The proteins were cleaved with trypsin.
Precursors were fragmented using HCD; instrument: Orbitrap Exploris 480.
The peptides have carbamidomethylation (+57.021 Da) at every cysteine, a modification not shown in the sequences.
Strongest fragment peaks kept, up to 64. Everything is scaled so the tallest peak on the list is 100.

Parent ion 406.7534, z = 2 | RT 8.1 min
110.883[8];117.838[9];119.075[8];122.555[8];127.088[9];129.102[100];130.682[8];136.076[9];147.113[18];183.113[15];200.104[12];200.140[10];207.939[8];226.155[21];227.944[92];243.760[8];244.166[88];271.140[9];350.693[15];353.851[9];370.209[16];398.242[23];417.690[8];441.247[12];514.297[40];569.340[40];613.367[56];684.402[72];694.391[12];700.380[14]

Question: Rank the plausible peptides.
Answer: KAVGAAAPK [99%]

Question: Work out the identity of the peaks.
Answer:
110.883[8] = ?;117.838[9] = ?;119.075[8] = ?;122.555[8] = ?;127.088[9] = ?;129.102[100] = y1-H2O+;130.682[8] = ?;136.076[9] = ?;147.113[18] = y1+;183.113[15] = b2-NH3+;200.104[12] = int GAA;200.140[10] = b2+;207.939[8] = ?;226.155[21] = y2-H2O+;227.944[92] = ?;243.760[8] = ?;244.166[88] = y2+;271.140[9] = int GAAA;350.693[15] = ?;353.851[9] = ?;370.209[16] = ?;398.242[23] = precursor-NH3++;417.690[8] = ?;441.247[12] = ?;514.297[40] = y6+;569.340[40] = b7+;613.367[56] = y7+;684.402[72] = y8+;694.391[12] = ?;700.380[14] = ?